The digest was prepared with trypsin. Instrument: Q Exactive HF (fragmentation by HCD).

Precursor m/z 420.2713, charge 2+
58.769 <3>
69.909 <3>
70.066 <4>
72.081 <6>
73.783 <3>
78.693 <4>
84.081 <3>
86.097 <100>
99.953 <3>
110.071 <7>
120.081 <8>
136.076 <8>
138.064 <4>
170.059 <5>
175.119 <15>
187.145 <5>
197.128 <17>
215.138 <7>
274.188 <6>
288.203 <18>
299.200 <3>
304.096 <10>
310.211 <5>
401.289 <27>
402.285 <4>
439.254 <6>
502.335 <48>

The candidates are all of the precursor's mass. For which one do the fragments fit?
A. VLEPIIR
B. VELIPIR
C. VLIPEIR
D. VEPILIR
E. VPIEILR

(E)
How many b and y ions does each candidate match? 4 for A, 2 for B, 2 for C, 4 for D and 6 for E.

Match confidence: almost certain
Annotation: y1 +R = 175.119 | y2 +L = 288.203 | y3 +I = 401.289 | b2 +VP = 197.128 | b3 +I = 310.211 | b4 +E = 439.254 | imm. P = 70.066 | imm. V = 72.081 | imm. L/I = 86.097